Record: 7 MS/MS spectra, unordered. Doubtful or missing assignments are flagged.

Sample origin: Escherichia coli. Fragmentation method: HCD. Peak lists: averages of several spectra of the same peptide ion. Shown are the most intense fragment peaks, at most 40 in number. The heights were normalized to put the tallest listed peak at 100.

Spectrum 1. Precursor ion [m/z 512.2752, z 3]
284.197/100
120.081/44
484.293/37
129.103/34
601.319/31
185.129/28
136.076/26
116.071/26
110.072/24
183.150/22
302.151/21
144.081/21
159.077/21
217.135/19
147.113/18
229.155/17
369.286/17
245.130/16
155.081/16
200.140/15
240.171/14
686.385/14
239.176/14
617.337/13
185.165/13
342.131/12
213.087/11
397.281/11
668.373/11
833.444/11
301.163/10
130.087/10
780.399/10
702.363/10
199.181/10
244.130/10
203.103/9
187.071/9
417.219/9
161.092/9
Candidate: LRESLSFTPDELK [90%]
Calculated monoisotopic mass: 1533.8039 Da
Cleavages seen: 4 of 12
Explained peaks:
284.197/100 ?
120.081/44 Imm-F
484.293/37 ?
129.103/34 y1-H2O
601.319/31 y5
185.129/28 ?
136.076/26 ?
116.071/26 ?
110.072/24 ?
183.150/22 ?
302.151/21 ?
144.081/21 ?
159.077/21 ?
217.135/19 ?
147.113/18 y1
229.155/17 ?
369.286/17 ?
245.130/16 ?
155.081/16 ?
200.140/15 ?
240.171/14 ?
686.385/14 b6
239.176/14 ?
617.337/13 ?
185.165/13 ?
342.131/12 int. PDE
213.087/11 ?
397.281/11 ?
668.373/11 b6-H2O
833.444/11 b7
301.163/10 y5++
130.087/10 y1-NH3
780.399/10 ?
702.363/10 y6
199.181/10 ?
244.130/10 ?
203.103/9 ?
187.071/9 ?
417.219/9 ?
161.092/9 ?

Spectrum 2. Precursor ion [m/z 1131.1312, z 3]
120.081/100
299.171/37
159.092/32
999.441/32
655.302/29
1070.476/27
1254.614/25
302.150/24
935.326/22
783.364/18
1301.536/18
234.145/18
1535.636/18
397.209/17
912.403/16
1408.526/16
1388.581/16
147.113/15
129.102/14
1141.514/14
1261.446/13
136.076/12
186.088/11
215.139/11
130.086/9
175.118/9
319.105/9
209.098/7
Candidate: M(+15.99)GWTGDN(+0.98)GDPDNFFATLFSC(+57.02)AASEQGSNYSK [70%]; alternatively M(+15.99)GWTGDNGDPDN(+0.98)FFATLFSC(+57.02)AASEQGSNYSK [15%]
Same sequence; the site is what is uncertain.
From protein: Dipeptide-binding protein (dppA, P23847)
Taxon: Escherichia coli
Explained peaks under the best match:
120.081/100 Imm-F
299.171/37 ?
159.092/32 Imm-W
999.441/32 y9
655.302/29 y6
1070.476/27 y10
1254.614/25 ?
302.150/24 ?
935.326/22 ?
783.364/18 y7
1301.536/18 y12
234.145/18 y2
1535.636/18 y14
397.209/17 y3
912.403/16 y8
1408.526/16 ?
1388.581/16 y13
147.113/15 y1
129.102/14 y1-H2O
1141.514/14 y11
1261.446/13 ?
136.076/12 Imm-Y
186.088/11 int. QG
215.139/11 int. TL
130.086/9 y1-NH3
175.118/9 ?
319.105/9 int. SC(+57.02)A
209.098/7 ?

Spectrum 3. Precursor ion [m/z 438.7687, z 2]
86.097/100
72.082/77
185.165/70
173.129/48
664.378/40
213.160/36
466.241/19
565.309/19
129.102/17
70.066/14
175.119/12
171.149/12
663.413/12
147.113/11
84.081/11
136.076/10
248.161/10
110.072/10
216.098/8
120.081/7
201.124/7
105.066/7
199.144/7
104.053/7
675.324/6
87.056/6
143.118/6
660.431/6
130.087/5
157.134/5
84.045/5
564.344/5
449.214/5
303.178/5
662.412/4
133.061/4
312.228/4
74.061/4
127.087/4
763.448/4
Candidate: LVVVYGAR [99%]
Calculated monoisotopic mass: 875.5229 Da
Cleavages seen: 6 of 7
From protein: Amino-acid acetyltransferase (argA, P0A6C5)
Taxon: Escherichia coli
Explained peaks:
86.097/100 Imm-L/I
72.082/77 Imm-V
185.165/70 a2
173.129/48 ?
664.378/40 y6
213.160/36 b2
466.241/19 y4
565.309/19 y5
129.102/17 ?
70.066/14 ?
175.119/12 y1
171.149/12 int. VV-CO
663.413/12 ?
147.113/11 ?
84.081/11 ?
136.076/10 Imm-Y
248.161/10 ?
110.072/10 ?
216.098/8 ?
120.081/7 ?
201.124/7 ?
105.066/7 ?
199.144/7 int. VV
104.053/7 ?
675.324/6 ?
87.056/6 ?
143.118/6 ?
660.431/6 ?
130.087/5 ?
157.134/5 ?
84.045/5 ?
564.344/5 ?
449.214/5 y4-NH3
303.178/5 y3
662.412/4 ?
133.061/4 ?
312.228/4 b3
74.061/4 ?
127.087/4 ?
763.448/4 y7

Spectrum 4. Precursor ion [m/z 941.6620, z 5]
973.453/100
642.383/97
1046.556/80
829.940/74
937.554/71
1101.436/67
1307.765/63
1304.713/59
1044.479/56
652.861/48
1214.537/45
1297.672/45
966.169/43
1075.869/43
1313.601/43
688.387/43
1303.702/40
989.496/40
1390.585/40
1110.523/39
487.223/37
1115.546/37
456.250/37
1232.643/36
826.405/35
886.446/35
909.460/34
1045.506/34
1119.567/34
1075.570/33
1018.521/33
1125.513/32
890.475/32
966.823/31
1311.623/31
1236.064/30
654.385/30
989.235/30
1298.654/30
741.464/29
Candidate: LRGEPSEGM(+15.99)LC(+57.02)SFSELGISDDHSGIIELPADAPIGTDIREYLK [60%]
Explained peaks:
973.453/100 b9
642.383/97 ?
1046.556/80 y29+++
829.940/74 y15++
937.554/71 ?
1101.436/67 ?
1307.765/63 ?
1304.713/59 y11
1044.479/56 ?
652.861/48 y11++
1214.537/45 ?
1297.672/45 ?
966.169/43 ?
1075.869/43 ?
1313.601/43 ?
688.387/43 y12++
1303.702/40 ?
989.496/40 ?
1390.585/40 ?
1110.523/39 b31+++
487.223/37 b9++
1115.546/37 ?
456.250/37 b4
1232.643/36 ?
826.405/35 b8
886.446/35 ?
909.460/34 ?
1045.506/34 ?
1119.567/34 ?
1075.570/33 y30+++
1018.521/33 ?
1125.513/32 ?
890.475/32 ?
966.823/31 ?
1311.623/31 ?
1236.064/30 ?
654.385/30 ?
989.235/30 ?
1298.654/30 ?
741.464/29 ?

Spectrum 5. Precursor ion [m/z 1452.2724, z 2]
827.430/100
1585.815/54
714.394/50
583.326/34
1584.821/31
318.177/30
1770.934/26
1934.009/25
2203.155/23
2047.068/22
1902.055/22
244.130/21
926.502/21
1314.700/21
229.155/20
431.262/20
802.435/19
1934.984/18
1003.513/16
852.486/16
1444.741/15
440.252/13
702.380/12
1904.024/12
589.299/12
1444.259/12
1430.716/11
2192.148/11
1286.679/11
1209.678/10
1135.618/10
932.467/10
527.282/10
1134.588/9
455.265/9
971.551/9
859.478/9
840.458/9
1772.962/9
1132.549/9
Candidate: LYGPTGIGVLYGKPELLEAMSPWLGGGK [90%]
Calculated monoisotopic mass: 2902.5303 Da
Cleavages seen: 10 of 27
Explained peaks:
827.430/100 ?
1585.815/54 y15 isotope
714.394/50 y7
583.326/34 ?
1584.821/31 y15
318.177/30 y4
1770.934/26 ?
1934.009/25 ?
2203.155/23 ?
2047.068/22 ?
1902.055/22 ?
244.130/21 y3-NH3
926.502/21 ?
1314.700/21 ?
229.155/20 ?
431.262/20 y5
802.435/19 ?
1934.984/18 ?
1003.513/16 y10
852.486/16 ?
1444.741/15 ?
440.252/13 ?
702.380/12 b7
1904.024/12 ?
589.299/12 b6
1444.259/12 ?
1430.716/11 ?
2192.148/11 ?
1286.679/11 ?
1209.678/10 ?
1135.618/10 ?
932.467/10 y9
527.282/10 ?
1134.588/9 ?
455.265/9 ?
971.551/9 b10
859.478/9 ?
840.458/9 b9-H2O
1772.962/9 ?
1132.549/9 y11

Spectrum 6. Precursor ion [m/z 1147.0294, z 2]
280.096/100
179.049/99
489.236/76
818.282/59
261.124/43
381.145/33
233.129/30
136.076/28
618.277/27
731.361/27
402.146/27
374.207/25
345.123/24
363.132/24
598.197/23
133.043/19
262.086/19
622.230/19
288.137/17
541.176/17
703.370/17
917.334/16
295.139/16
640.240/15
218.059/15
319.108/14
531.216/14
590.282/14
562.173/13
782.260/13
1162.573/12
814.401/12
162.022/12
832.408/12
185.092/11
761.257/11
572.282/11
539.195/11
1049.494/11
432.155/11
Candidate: LTPYLDELGFNLVGYGC(+57.02)TTC(+57.02) [98%]
Calculated monoisotopic mass: 2292.0443 Da
Cleavages seen: 9 of 19
From protein: Aconitate hydratase A (acnA, P25516)
Taxon: Escherichia coli
Explained peaks:
280.096/100 y2
179.049/99 y1
489.236/76 int. PYLD
818.282/59 y7
261.124/43 int. PY
381.145/33 y3
233.129/30 int. PY-CO
136.076/28 Imm-Y
618.277/27 int. PYLDE
731.361/27 int. PYLDEL
402.146/27 ?
374.207/25 int. PYL
345.123/24 ?
363.132/24 y3-H2O
598.197/23 y5
133.043/19 Imm-C(cam)
262.086/19 y2-H2O
622.230/19 ?
288.137/17 ?
541.176/17 y4
703.370/17 b6
917.334/16 ?
295.139/16 ?
640.240/15 ?
218.059/15 int. GC(+57.02)
319.108/14 int. GC(+57.02)T
531.216/14 ?
590.282/14 ?
562.173/13 ?
782.260/13 ?
1162.573/12 ?
814.401/12 b7-H2O
162.022/12 ?
832.408/12 b7
185.092/11 ?
761.257/11 y6
572.282/11 ?
539.195/11 ?
1049.494/11 ?
432.155/11 ?

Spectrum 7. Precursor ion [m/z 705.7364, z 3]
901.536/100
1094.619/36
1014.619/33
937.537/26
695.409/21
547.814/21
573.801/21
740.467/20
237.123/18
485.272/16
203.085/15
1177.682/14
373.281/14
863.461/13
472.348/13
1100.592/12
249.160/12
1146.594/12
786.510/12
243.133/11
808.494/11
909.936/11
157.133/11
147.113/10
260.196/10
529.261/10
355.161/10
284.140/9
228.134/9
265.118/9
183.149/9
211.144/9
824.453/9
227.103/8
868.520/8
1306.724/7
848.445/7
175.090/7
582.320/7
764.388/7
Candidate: LNKEPIIEYLN(+0.98)SN(+0.98)IVLLK [95%]
Calculated monoisotopic mass: 2114.1875 Da
Cleavages seen: 11 of 17
From protein: Aconitate hydratase B (acnB, P36683)
Taxon: Escherichia coli
Explained peaks:
901.536/100 ?
1094.619/36 ?
1014.619/33 ?
937.537/26 b8
695.409/21 b6
547.814/21 ?
573.801/21 ?
740.467/20 ?
237.123/18 ?
485.272/16 b4
203.085/15 ?
1177.682/14 ?
373.281/14 y3
863.461/13 ?
472.348/13 y4
1100.592/12 b9
249.160/12 ?
1146.594/12 ?
786.510/12 ?
243.133/11 ?
808.494/11 b7
909.936/11 ?
157.133/11 ?
147.113/10 y1
260.196/10 y2
529.261/10 ?
355.161/10 ?
284.140/9 ?
228.134/9 b2
265.118/9 ?
183.149/9 ?
211.144/9 ?
824.453/9 ?
227.103/8 ?
868.520/8 ?
1306.724/7 ?
848.445/7 ?
175.090/7 ?
582.320/7 b5
764.388/7 ?